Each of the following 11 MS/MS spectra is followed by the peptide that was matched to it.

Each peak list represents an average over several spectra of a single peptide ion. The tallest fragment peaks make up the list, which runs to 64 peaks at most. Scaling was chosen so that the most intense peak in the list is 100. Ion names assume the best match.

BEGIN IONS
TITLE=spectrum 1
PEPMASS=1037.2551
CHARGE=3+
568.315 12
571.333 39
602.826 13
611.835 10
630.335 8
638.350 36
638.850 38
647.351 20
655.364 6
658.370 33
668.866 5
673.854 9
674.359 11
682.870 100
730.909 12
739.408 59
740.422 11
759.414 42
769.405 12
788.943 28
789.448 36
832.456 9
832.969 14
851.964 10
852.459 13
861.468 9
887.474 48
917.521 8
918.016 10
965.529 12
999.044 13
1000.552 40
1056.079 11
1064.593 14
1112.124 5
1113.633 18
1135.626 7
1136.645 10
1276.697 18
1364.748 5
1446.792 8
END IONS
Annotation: y5 (571.333); y6 (658.370); y7 (759.414); y8 (887.474); y9 (1000.552); y10 (1113.633); y11 (1276.697); y11^2+ (638.850); y13 (1446.792); b6 (655.364); b7 (769.405); b9 (965.529); b10 (1064.593); b11 (1135.626); b11^2+ (568.315); b12^2+ (611.835); b13^2+ (647.351); b14 (1364.748); b14^2+ (682.870); b15^2+ (739.408); b16^2+ (788.943); b17^2+ (832.456); b19^2+ (917.521); b20^2+ (999.044); b22^2+ (1112.124); y11-NH3^2+ (630.335); b6-NH3 (638.350); b12-H2O^2+ (602.826); b14-H2O^2+ (673.854); b14-NH3^2+ (674.359); b15-NH3^2+ (730.909); b18-H2O^2+ (851.964); b18-NH3^2+ (852.459); b16^2+ M+1 (789.448); b17^2+ M+1 (832.969); b19^2+ M+1 (918.016)
Candidate: QAIVDKNPVVASAALVSGIYLLQTSPEVVK (very strong, 99%)

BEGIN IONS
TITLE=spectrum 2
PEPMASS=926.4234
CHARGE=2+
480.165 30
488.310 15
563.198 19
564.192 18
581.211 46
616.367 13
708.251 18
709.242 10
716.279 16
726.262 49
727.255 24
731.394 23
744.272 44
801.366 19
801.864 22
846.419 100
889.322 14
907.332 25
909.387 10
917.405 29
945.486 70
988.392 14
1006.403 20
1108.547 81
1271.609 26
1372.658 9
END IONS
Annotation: y4 (488.310); y5 (616.367); y6 (731.394); y7 (846.419); y8 (945.486); y9 (1108.547); y10 (1271.609); y11 (1372.658); y13^2+ (801.366); b4 (480.165); b5 (581.211); b6 (744.272); b7 (907.332); b8 (1006.403); b5-H2O (563.198); b6-H2O (726.262); b7-H2O (889.322); b8-H2O (988.392); a6 (716.279); p-H2O^2+ (917.405); b6-H2O M+1 (727.255); y13^2+ M+1 (801.864)
Candidate: SYNDTYYVDDQTVLR (very strong, 99%)

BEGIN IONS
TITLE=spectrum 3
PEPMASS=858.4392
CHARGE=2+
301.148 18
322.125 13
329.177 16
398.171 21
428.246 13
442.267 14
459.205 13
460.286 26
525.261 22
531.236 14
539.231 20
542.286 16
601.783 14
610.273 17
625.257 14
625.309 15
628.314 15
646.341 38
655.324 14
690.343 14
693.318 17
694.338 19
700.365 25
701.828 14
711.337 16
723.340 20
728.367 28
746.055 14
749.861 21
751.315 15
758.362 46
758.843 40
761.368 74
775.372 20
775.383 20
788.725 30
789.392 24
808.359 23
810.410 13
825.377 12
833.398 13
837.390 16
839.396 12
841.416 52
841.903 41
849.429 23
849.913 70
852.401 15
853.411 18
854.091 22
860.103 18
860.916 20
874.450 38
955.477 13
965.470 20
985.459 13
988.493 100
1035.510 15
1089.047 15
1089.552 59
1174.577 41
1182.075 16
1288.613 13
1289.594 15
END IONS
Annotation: y4 (460.286); y6 (646.341); y7 (761.368); y8 (874.450); y9 (988.493); y10 (1174.577); y11 (1288.613); y12^2+ (701.828); y13^2+ (758.362); b4 (428.246); b5 (542.286); b6 (728.367); b8 (955.477); y4-H2O (442.267); y12-NH3^2+ (693.318); y13-NH3^2+ (749.861); b5-NH3 (525.261); b6-NH3 (711.337); b7-NH3 (825.377); a6 (700.365); p-H2O^2+ (849.429); p-NH3^2+ (849.913)
Candidate: SLLNNWNLDGETIAR (very strong, 99%)

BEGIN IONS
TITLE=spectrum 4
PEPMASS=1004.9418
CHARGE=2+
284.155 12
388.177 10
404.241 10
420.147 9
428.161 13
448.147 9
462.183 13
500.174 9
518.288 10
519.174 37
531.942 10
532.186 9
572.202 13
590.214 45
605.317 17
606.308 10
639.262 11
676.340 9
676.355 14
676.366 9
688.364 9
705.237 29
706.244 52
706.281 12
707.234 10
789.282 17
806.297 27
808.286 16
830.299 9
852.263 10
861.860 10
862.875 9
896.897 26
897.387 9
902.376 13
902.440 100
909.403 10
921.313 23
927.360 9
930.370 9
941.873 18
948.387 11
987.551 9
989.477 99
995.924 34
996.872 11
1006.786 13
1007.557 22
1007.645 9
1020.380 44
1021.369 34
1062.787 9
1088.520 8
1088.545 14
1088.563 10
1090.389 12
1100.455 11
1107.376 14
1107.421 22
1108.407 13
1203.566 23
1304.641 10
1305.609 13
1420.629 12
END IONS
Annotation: y4 (518.288); y5 (605.317); y6 (676.366); y8 (902.440); y9 (989.477); y10 (1088.563); y11 (1203.566); y12 (1304.641); y17^2+ (896.897); b4 (448.147); b5 (519.174); b6 (590.214); b7 (705.237); b8 (806.297); b9 (921.313); b10 (1020.380); b11 (1107.421); b6-H2O (572.202); a4 (420.147); p-H2O^2+ (995.924); internal VSP (284.155); y17^2+ M+1 (897.387); b10 M+1 (1021.369); b11 M+1 (1108.407)
Candidate: SEAC(+57.02)AADTDVSPEASELTR (very strong, 99%)

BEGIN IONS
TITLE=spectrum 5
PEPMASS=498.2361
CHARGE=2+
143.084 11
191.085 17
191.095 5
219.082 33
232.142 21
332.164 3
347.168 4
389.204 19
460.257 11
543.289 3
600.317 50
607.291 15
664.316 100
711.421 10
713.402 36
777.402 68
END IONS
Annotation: y2 (232.142); y3 (347.168); y4 (460.257); y5 (607.291); y6 (664.316); y7 (777.402); y7^2+ (389.204); b2 (219.082); b3 (332.164); y5-CH4SO (543.289); y6-CH4SO (600.317); y7-CH4SO (713.402); a2 (191.085)
Candidate: SMIGM(+15.99)IDGR (very strong, 99%)

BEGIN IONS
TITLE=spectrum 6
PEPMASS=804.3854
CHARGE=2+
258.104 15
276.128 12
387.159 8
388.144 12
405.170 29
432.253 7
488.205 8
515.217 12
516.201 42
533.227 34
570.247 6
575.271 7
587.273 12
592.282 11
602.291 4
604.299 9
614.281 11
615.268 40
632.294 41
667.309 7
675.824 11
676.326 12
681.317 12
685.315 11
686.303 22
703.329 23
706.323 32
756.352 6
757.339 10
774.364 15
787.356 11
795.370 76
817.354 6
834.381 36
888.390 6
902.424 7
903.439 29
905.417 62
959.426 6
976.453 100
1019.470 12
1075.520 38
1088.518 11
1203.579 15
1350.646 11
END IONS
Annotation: y3 (432.253); y4 (592.282); y5 (706.323); y6 (834.381); y7 (905.417); y8 (976.453); y9 (1075.520); y10 (1203.579); y10^2+ (602.291); y11 (1350.646); y11^2+ (675.824); b2 (258.104); b3 (405.170); b4 (533.227); b5 (632.294); b6 (703.329); b7 (774.364); b8 (902.424); y6-NH3 (817.354); y7-NH3 (888.390); y8-NH3 (959.426); y11-NH3^2+ (667.309); b3-H2O (387.159); b3-NH3 (388.144); b4-H2O (515.217); b4-NH3 (516.201); b5-H2O (614.281); b5-NH3 (615.268); b6-H2O (685.315); b6-NH3 (686.303); b7-H2O (756.352); b7-NH3 (757.339); a5 (604.299); p-H2O^2+ (795.370); internal FQ (276.128); y11^2+ M+1 (676.326)
Candidate: QEFQVAAQNC(+57.02)WVK (very strong, 99%)

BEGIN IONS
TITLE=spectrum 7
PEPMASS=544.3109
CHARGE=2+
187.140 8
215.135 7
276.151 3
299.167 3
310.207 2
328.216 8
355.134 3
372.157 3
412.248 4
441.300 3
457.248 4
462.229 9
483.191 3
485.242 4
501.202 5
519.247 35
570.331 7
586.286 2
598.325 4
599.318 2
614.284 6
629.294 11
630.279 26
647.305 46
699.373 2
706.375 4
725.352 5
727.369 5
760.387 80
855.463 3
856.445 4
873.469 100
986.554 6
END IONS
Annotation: y2 (276.151); y3 (462.229); y4 (519.247); y5 (647.305); y6 (760.387); y7 (873.469); y8 (986.554); b2 (215.135); b3 (328.216); b4 (441.300); y5-H2O (629.294); y5-NH3 (630.279); y7-H2O (855.463); y7-NH3 (856.445); b3-H2O (310.207); a2 (187.140); internal LQG (299.167); internal QGW (372.157); internal LLQG (412.248); internal LQGW (485.242); internal QGWE (501.202)
Candidate: TLLLQGWEK (very strong, 99%)

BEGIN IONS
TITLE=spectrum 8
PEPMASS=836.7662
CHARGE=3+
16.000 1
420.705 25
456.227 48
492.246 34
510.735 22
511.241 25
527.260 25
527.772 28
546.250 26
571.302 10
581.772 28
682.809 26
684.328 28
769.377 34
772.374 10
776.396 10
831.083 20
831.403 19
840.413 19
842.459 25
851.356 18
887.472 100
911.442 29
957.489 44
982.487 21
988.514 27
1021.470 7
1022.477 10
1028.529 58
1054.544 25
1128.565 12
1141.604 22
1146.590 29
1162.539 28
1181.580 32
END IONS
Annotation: y7 (842.459); y8 (957.489); y9 (1028.529); y10 (1141.604); y10^2+ (571.302); b7 (769.377); b8 (840.413); b8^2+ (420.705); b9 (911.442); b9^2+ (456.227); b10 (982.487); b11^2+ (527.260); b13 (1181.580); b14^2+ (684.328); b16^2+ (776.396); p-NH3^3+ (831.083); p-NH3^3+ M+1 (831.403)
Candidate: RPSEVEAAAAAAGWLADEEARPLK (strong, 90%)

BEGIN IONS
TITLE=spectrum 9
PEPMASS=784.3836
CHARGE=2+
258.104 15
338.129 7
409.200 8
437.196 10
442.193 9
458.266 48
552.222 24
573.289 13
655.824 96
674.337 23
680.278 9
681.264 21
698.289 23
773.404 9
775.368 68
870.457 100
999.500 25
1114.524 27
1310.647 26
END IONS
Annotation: y4 (458.266); y5 (573.289); y6 (674.337); y7 (773.404); y8 (870.457); y9 (999.500); y10 (1114.524); y12 (1310.647); y12^2+ (655.824); b2 (258.104); b6 (698.289); b3-NH3 (338.129); b4-NH3 (437.196); b5-NH3 (552.222); b6-H2O (680.278); b6-NH3 (681.264); p-H2O^2+ (775.368)
Candidate: QEPVDEPVTDPVSR (very strong, 99%)

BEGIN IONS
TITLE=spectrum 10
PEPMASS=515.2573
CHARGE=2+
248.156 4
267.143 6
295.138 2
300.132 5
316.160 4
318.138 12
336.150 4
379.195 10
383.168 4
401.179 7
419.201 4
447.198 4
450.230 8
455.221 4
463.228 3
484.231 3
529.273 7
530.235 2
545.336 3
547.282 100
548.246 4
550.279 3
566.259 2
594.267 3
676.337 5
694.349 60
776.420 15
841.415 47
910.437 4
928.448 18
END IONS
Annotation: y2 (248.156); y3 (379.195); y4 (450.230); y5 (547.282); y6 (694.349); y7 (841.415); y8 (928.448); b3 (336.150); y5-H2O (529.273); y6-H2O (676.337); y8-H2O (910.437); b3-H2O (318.138); internal FF-CO (267.143); internal FF (295.138); internal PAM (300.132); internal FPA (316.160); internal PAMT (401.179); internal FPAM (447.198); internal FFPA (463.228)
Candidate: TSFFPAMTK (very strong, 99%)

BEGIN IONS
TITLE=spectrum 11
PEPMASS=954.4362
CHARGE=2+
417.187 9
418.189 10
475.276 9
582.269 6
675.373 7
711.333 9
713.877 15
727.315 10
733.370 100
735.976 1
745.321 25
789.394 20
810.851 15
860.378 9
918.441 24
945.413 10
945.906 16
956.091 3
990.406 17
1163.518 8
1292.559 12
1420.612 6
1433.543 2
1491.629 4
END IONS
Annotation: y4 (475.276); y7 (789.394); y8 (918.441); y10 (1163.518); y10^2+ (582.269); y11 (1292.559); y12 (1420.612); y13 (1491.629); y14^2+ (810.851); y15^2+ (860.378); b4 (417.187); b7 (745.321); b9 (990.406); b13 (1433.543); b7-H2O (727.315); p-H2O^2+ (945.413); p-NH3^2+ (945.906)
Candidate: STVEAQENMEDAQNTIK (very strong, 99%)

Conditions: Sample from Zea mays. The data were collected using CID fragmentation.